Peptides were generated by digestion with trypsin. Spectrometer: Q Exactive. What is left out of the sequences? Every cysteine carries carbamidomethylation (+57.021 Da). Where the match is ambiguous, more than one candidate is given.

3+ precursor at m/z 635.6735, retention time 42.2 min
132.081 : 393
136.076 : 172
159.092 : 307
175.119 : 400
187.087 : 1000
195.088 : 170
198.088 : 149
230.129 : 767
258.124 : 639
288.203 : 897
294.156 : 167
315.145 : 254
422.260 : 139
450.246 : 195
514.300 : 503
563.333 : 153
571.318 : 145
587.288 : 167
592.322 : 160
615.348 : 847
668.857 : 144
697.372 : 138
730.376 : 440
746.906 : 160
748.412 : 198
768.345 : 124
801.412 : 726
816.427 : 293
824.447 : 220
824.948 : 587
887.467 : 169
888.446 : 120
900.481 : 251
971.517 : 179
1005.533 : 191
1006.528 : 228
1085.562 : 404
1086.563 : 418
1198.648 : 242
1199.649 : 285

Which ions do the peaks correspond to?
[(159.092, "imm W"), (175.119, "y1"), (195.088, "int. GH"), (230.129, "a2"), (258.124, "b2"), (288.203, "y2"), (294.156, "int. VGH"), (315.145, "b3"), (514.300, "y4"), (615.348, "y5"), (730.376, "y6"), (801.412, "y7"), (824.447, "y16²⁺"), (900.481, "y8"), (971.517, "y9"), (1005.533, "b10"), (1006.528, "b10 13C"), (1085.562, "y10"), (1086.563, "y10 13C"), (1198.648, "y11"), (1199.649, "y11 13C")]

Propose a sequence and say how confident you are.
- AWGVVGHLNAVADTPELR 0.99